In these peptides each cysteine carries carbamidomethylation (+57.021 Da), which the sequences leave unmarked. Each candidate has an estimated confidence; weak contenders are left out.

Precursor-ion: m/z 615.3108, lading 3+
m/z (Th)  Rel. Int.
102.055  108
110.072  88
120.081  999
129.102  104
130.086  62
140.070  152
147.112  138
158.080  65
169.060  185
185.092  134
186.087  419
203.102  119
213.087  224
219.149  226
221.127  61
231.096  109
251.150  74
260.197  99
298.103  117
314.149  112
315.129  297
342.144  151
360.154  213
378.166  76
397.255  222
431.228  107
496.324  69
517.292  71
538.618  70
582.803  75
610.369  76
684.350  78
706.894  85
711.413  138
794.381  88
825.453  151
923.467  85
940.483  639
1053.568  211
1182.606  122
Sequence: ETFVGQELN(+0.98)NTNVHLK (95%)
Molecular formula: C80H126N22O28 | Precursor mass error: -0.3 ppm | Backbone bonds with an ion: 13 of 15 | From protein: Actin-like protein 7A (ACTL7A, Q9Y615) | Residues: 115-130 | Protein's organism: Homo sapiens | Measured neutral mass: 1842.911 Da
Ions assigned: 147.11: y1 | 260.20: y2 | 397.26: y3 | 496.32: y4 | 610.37: y5 | 711.41: y6 | 825.45: y7 | 940.48: y8 | 1053.57: y9 | 1182.61: y10 | 684.35: y12^2 | 231.10: b2 | 378.17: b3 | 129.10: y1-H2O | 130.09: y1-NH3 | 923.47: y8-NH3 | 582.80: y10-H2O^2 | 213.09: b2-H2O | 360.15: b3-H2O | 102.06: a1 | 203.10: a2 | 186.09: internal GQ | 251.15: internal HL | 315.13: internal GQE | 110.07: immonium H | 120.08: immonium F

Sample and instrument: Sample species: Homo sapiens. Sample conditions: material: ejaculated spermatozoa. Proteolysis: trypsin. Dissociation method: HCD.